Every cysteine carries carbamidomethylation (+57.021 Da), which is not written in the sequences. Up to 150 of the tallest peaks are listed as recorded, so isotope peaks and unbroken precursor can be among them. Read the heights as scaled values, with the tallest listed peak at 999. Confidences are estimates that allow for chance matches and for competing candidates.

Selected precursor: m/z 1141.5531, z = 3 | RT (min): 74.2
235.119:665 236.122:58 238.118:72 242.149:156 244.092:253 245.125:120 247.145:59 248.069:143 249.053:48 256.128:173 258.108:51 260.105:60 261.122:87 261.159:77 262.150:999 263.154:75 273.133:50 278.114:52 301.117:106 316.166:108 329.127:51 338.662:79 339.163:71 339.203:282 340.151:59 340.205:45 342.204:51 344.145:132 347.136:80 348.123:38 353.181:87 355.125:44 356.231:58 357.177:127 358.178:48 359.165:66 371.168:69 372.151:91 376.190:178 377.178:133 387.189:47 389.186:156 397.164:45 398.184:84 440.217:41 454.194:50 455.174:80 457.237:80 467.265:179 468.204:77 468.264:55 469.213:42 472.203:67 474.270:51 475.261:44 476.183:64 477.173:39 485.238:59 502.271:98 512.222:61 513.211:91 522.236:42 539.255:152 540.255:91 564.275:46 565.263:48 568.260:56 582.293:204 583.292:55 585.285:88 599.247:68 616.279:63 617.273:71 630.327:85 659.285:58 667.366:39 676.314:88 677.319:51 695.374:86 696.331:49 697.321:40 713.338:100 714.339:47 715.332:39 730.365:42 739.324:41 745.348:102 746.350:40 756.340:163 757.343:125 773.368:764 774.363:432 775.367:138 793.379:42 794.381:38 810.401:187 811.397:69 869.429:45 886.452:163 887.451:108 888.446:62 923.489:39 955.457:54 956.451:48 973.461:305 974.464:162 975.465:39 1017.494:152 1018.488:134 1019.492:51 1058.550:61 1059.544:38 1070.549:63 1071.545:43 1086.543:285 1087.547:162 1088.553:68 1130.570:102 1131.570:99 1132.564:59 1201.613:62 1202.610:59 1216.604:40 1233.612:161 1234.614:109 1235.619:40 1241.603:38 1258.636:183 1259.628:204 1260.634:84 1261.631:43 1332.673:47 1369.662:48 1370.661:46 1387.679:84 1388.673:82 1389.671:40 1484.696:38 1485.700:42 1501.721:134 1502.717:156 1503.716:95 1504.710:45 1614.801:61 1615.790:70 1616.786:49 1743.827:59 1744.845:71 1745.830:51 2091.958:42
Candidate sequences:
1. YPQLQDLDLFVSCVEIN(deam)EGALMLPHYNSR - 65%
2. YPQLQDLDLFVSCVEINEGALMLPHYNSR picked at isotope +1 - 20%
Deamidation and a 13C precursor both add about 1 Da.
Precursor neutral mass: 3421.637 Da
Assignments under the best match:
  235.119 int PH
  236.122 int PH iso1
  242.149 int QL
  244.092 int QD
  245.125 y_2-NH3
  247.145 int FV
  248.069 int SC
  258.108 int EGA
  260.105 int CV
  261.122 b_2
  261.159 int LF
  262.150 y_2
  263.154 y_2 iso1
  278.114 int YN
  329.127 int VSC-H2O
  338.662 y_5++
  339.163 y_5++ iso1
  339.203 int PQL
  340.205 int PQL iso1
  342.204 int LDL
  344.145 int DLD
  347.136 int VSC
  357.177 int LQD
  358.178 int LQD iso1
  359.165 y_3-NH3
  371.168 b_3-H2O
  372.151 b_3-NH3
  376.190 y_3
  387.189 y_6++
  389.186 b_3
  398.184 int PHY
  472.203 int QDLD
  474.270 a_4
  476.183 int SCVE
  485.238 b_4-NH3
  502.271 b_4
  512.222 int PHYN
  522.236 y_4-NH3
  539.255 y_4
  540.255 y_4 iso1
  630.327 b_5
  659.285 y_5-NH3
  676.314 y_5
  677.319 y_5 iso1
  695.374 int PQLQDL
  745.348 b_6
  746.350 b_6 iso1
  756.340 y_6-NH3
  757.343 y_6-NH3 iso1
  773.368 y_6
  869.429 y_7-NH3
  886.452 y_7
  887.451 y_7 iso1
  955.457 b_8-H2O
  973.461 b_8
  974.464 b_8 iso1
  975.465 b_8 iso2
  1017.494 y_8
  1058.550 a_9
  1059.544 a_9 iso1
  1086.543 b_9
  1087.547 b_9 iso1
  1088.553 b_9 iso2
  1130.570 y_9
  1131.570 y_9 iso1
  1201.613 y_10
  1202.610 y_10 iso1
  1233.612 b_10
  1234.614 b_10 iso1
  1235.619 b_10 iso2
  1241.603 y_11-NH3
  1258.636 y_11
  1259.628 y_11 iso1
  1260.634 y_11 iso2
  1261.631 y_11 iso3
  1332.673 b_11
  1369.662 y_12-H2O
  1370.661 y_12-H2O iso1
  1387.679 y_12
  1388.673 y_12 iso1
  1389.671 y_12 iso2
  1484.696 y_13-H2O
  1485.700 y_13-H2O iso1
  1502.717 y_13
  1503.716 y_13 iso1
  1504.710 y_13 iso2
  1615.790 y_14
  1616.786 y_14 iso1
  1744.845 y_15

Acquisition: Proteolysis: trypsin. Acquired with HCD fragmentation.